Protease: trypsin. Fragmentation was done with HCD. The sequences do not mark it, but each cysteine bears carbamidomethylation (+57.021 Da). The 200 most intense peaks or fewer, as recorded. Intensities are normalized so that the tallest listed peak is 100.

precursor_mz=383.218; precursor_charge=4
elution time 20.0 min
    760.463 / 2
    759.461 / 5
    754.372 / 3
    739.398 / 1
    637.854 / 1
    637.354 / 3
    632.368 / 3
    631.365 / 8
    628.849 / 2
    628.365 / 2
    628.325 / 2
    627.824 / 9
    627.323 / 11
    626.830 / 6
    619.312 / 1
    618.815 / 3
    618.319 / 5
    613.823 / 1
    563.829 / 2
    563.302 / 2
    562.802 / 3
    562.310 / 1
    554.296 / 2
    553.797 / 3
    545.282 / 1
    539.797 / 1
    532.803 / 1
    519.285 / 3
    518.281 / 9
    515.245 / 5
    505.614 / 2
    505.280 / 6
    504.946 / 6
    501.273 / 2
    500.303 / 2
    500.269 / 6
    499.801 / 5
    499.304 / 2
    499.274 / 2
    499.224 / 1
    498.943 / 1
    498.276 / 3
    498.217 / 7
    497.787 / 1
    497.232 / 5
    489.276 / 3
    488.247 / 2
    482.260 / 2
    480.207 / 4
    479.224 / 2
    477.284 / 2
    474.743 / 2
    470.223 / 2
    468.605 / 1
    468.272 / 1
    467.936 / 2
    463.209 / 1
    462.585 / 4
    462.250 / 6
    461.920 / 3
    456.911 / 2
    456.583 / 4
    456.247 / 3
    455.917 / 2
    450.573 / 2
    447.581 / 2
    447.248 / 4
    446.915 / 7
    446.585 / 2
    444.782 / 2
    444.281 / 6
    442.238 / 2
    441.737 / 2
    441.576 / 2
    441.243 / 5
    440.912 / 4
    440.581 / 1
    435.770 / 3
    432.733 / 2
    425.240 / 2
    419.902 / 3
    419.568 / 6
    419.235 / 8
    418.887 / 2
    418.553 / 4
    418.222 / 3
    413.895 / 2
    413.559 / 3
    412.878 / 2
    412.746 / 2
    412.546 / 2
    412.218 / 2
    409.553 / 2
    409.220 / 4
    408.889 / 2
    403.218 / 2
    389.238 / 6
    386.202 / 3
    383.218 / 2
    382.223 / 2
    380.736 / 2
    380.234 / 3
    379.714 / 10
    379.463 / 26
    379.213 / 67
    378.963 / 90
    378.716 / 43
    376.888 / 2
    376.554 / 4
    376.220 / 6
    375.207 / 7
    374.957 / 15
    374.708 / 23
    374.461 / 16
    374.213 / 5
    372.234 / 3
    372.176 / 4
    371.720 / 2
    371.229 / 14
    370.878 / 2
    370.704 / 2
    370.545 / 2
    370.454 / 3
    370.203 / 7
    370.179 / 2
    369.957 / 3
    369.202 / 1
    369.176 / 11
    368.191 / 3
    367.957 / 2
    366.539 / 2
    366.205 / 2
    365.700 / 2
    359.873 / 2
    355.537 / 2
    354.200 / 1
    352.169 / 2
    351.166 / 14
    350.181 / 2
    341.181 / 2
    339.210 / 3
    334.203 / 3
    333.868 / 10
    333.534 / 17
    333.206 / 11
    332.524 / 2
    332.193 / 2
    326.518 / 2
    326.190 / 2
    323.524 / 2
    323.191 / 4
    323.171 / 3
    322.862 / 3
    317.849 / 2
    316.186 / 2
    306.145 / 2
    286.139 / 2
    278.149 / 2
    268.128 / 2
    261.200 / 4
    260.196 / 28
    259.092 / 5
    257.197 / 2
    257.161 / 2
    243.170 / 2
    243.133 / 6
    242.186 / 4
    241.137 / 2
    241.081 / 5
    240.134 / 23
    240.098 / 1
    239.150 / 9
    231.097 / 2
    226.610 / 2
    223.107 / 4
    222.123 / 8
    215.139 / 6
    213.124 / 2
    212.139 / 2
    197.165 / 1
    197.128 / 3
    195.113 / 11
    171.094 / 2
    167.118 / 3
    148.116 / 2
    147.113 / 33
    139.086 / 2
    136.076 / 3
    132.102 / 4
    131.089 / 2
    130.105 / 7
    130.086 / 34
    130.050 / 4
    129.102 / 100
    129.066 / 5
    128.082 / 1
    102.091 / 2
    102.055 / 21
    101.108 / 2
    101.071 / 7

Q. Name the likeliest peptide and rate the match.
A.
  QKEEQKKLEELK	confident, 99%

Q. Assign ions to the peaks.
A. 101.071 a1, 101.108 imm. K, 102.055 imm. E, 129.102 y1-H2O, 130.086 y1-NH3, 130.105 y1-H2O M+1, 131.089 y1-NH3 M+1, 147.113 y1, 148.116 y1 M+1, 215.139 int(LE-CO), 231.097 int(EE-CO), 239.150 b2-H2O, 240.134 b2-NH3, 241.081 int(EE-H2O), 241.137 b2-NH3 M+1, 242.186 y2-H2O, 243.133 int(LE), 243.170 y2-NH3, 257.161 b2, 257.197 int(KK), 259.092 int(EE), 260.196 y2, 261.200 y2 M+1, 316.186 y5(2+), 339.210 y8(3+), 368.191 b3-H2O, 369.176 b3-NH3, 370.179 b3-NH3 M+1, 371.229 y3-H2O, 371.720 y6-NH3(2+), 372.176 int(LEE), 372.234 y3-H2O M+1, 378.716 precursor-H2O(4+), 378.963 precursor-NH3(4+), 379.213 precursor-NH3(4+) M+1, 379.463 precursor-NH3(4+) M+2, 379.714 precursor-NH3(4+) M+3, 380.234 y6(2+), 380.736 y6(2+) M+1, 383.218 precursor(4+), 386.202 b3, 389.238 y3, 425.240 y10(3+), 435.770 y7-NH3(2+), 441.243 b7-H2O(2+), 441.737 b7-NH3(2+), 442.238 b7-NH3(2+) M+1, 444.281 y7(2+), 444.782 y7(2+) M+1, 461.920 b11(3+), 467.936 y11(3+), 468.272 y11(3+) M+1, 468.605 y11(3+) M+2, 497.232 b4-H2O, 497.787 b8-H2O(2+), 498.217 b4-NH3, 498.276 b8-NH3(2+), 499.224 b4-NH3 M+1, 499.304 y8-H2O(2+), 499.801 y8-NH3(2+), 500.269 y4-H2O, 500.303 y8-NH3(2+) M+1, 501.273 y4-H2O M+1, 515.245 b4, 518.281 y4, 519.285 y4 M+1, 562.310 b9-H2O(2+), 562.802 b9-NH3(2+), 563.302 b9-NH3(2+) M+1, 563.829 y9-H2O(2+), 626.830 b10-H2O(2+), 627.323 b10-NH3(2+), 627.824 b10-NH3(2+) M+1, 628.325 b10-NH3(2+) M+2, 631.365 y5, 632.368 y5 M+1, 637.354 y10(2+), 637.854 y10(2+) M+1, 754.372 b6-NH3, 759.461 y6, 760.463 y6 M+1

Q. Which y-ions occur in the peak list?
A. y1, y2, y3, y4, y5, y6, y7, y8, y10 and y11.